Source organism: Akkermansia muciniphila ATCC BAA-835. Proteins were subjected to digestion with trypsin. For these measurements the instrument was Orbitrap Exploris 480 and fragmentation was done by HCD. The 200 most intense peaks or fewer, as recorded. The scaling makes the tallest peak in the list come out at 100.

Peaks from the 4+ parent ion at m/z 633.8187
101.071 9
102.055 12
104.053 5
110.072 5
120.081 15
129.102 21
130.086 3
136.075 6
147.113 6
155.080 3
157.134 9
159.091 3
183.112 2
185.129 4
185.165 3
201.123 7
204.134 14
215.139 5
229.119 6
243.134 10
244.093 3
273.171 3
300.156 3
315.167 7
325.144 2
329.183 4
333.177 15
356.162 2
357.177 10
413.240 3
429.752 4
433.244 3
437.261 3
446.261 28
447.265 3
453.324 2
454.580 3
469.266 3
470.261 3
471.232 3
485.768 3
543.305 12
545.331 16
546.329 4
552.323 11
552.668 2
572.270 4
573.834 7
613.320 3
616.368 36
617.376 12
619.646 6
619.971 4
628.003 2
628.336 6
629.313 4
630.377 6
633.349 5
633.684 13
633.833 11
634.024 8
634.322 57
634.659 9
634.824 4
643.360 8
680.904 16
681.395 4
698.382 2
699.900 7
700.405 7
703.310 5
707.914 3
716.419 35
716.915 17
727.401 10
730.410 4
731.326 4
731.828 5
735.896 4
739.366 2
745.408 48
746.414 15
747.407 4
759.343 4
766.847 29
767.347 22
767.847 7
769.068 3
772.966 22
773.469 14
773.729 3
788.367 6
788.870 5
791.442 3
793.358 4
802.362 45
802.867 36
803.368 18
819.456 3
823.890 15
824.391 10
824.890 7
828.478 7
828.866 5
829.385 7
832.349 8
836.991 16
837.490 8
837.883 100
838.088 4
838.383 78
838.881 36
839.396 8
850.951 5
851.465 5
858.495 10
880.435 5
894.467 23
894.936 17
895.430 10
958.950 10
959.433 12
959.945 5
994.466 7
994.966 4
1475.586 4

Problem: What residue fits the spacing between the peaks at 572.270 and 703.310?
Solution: Between the peaks lies a gap of 131.040, matching methionine (M), for which the residue mass is 131.040.

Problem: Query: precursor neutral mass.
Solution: 2531.246 Da = 4 × (m/z − 1.00728).

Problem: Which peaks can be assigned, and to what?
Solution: 102.06 immonium E | 104.05 immonium M | 129.10 y1-H2O | 130.09 y1-NH3 | 147.11 y1 | 157.13 int(AI-CO) | 183.11 b2-NH3 | 185.13 int(AI) | 204.13 y2 | 215.14 int(IE-CO) | 243.13 int(IE) | 244.09 int(GEG) | 273.17 y5++ | 300.16 int(EAV) | 315.17 y3-H2O | 329.18 b3 | 333.18 y3 | 413.24 int(IEAV) | 429.75 y8++ | 446.26 y4 | 447.27 y4 M+1 | 545.33 y5 | 572.27 b6 | 616.37 y6 | 617.38 y6 M+1 | 629.31 prec-H2O++++ | 698.38 y14-H2O++ | 703.31 b7 | 727.40 y7-H2O | 731.33 b14++ | 731.83 b14++ M+1 | 735.90 y15++ | 745.41 y7 | 746.41 y7 M+1 | 766.85 b15++ | 767.35 b15++ M+1 | 767.85 b15++ M+2 | 793.36 b16-H2O++ | 802.36 b16++ | 802.87 b16++ M+1 | 803.37 b16++ M+2 | 828.87 b17-H2O++ | 832.35 b8 | 837.88 b17++ | 838.38 b17++ M+1 | 838.88 b17++ M+2 | 850.95 y17++ | 858.50 y8 | 958.95 b19++ | 994.47 b20++ | 994.97 b20++ M+1

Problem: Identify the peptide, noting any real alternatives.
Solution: KAEGEGMEMVGRGEAAAIEAVLEGK
Match probability: 99%

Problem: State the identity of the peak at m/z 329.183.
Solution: That peak, m/z 329.183, is b3: the first 3 residues (KAE), charge 1+.

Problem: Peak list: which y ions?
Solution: y1, y2, y3, y4, y5, y6, y7, y8, y15 and y17.

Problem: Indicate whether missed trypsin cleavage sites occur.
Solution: 2, on the C-terminal side of K1 and R12.

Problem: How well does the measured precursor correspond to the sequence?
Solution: Theoretical m/z = 633.8163, thus error = +3.8 ppm.